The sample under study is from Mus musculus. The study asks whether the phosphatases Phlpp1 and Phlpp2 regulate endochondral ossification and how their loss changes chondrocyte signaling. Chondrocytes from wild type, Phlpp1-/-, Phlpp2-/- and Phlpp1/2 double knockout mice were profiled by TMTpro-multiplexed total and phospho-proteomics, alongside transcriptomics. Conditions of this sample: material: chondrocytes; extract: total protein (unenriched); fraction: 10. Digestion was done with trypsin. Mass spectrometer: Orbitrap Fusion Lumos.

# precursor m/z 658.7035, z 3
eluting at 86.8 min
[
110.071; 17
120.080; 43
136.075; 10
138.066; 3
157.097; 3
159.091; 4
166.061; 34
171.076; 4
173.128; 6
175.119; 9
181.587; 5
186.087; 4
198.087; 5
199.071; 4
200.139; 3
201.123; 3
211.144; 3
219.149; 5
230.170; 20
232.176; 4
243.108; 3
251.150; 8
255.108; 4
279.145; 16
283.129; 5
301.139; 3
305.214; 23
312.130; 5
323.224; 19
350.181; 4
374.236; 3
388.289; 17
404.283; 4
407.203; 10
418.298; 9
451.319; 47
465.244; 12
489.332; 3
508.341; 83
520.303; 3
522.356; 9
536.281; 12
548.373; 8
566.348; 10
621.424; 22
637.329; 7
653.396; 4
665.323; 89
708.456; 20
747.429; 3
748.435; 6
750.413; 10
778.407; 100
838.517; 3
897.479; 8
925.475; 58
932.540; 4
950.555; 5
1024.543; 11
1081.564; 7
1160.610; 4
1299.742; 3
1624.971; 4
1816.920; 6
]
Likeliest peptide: (+304.21)-C(+57.02)AEIFVGGQSIGK(+304.21) (prob. 0.99)
Modifications: a TMTpro tag on the N-terminus, carbamidomethylation on C1 and a TMTpro tag on K13 | Chemical formula: C75[13C]14H146N18[15N]4O25S | Theoretical neutral mass: 1973.0901 Da | Precursor mass error: -0.7 ppm | Intensity explained: 66% | Cleavages seen: 11 of 12 | Species: Mus musculus | Precursor neutral mass: 1973.089 Da
Peak identities:
y1	451.319
y2	508.341
y3	621.424
y4	708.456
y7	950.555
b1	465.244
b2	536.281
b3	665.323
b4	778.407
b5	925.475
b6	1024.543
b7	1081.564
y7-H2O	932.540
a3	637.329
a4	750.413
a5	897.479
internal VG	157.097
internal SI-CO	173.128
internal GQ	186.087
internal SI	201.123
internal GGQ	243.108
imm(F)	120.080
cleaved tag	305.214